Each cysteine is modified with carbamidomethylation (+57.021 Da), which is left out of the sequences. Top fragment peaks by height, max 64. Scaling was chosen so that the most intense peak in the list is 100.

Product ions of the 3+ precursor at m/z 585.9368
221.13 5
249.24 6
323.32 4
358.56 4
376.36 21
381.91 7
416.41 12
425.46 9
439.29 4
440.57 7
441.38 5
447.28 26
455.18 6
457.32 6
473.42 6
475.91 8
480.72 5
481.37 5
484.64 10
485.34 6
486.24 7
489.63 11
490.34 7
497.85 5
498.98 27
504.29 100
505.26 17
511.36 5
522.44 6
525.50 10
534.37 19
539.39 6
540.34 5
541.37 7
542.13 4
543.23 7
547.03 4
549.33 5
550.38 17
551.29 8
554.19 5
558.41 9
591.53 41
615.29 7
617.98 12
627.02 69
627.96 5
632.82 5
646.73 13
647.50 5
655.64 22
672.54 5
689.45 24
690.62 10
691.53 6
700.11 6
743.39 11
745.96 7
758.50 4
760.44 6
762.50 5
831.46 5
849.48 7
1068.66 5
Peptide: (pyro)-QHTQHFSFANAGASNR (0.99)
Mods: cyclisation to pyroglutamate on the N-terminus
Monoisotopic mass: 1754.7873 Da
Explained intensity: 66%
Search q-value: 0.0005
Source protein: ADP-ribosylation factor GTPase-activating protein effector protein 1 (AGE1, Q04412)
Location: 154-169
Assignments: 504.29 y5 | 627.02 b11²⁺ | 591.53 b10²⁺ | 498.98 b8²⁺ | 447.28 y4 | 689.45 y7 | 655.64 b12²⁺ | 376.36 y3 | 534.37 b9²⁺ | 505.26 y5 iso1 | 646.73 b12-H2O²⁺ or b12-NH3²⁺ | 617.98 b11-H2O²⁺ | 743.39 y8-NH3 | 690.62 y7 iso1 | 525.50 b9-H2O²⁺ | 425.46 b7²⁺ | 558.41 y6-NH3 | 849.48 b7 | 615.29 b5 | 760.44 y8 | 249.24 b2 | 762.50 b6 | 831.46 b7-H2O | 221.13 a2

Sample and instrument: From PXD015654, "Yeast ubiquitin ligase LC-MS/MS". The analysed material came from Saccharomyces cerevisiae. SILAC light/heavy Lys/Arg cultures mixed 1:1, glass-bead lysis under denaturing conditions, Ni-NTA enrichment of ubiquitin conjugates, 10% SDS-PAGE gel slices, in-gel trypsin digestion; LC-MS/MS on LTQ Orbitrap Velos. Protease used: trypsin. Mass spectrometer LTQ Orbitrap Velos, fragmentation CID. MS2 resolution: low (0.5 m/z tolerance).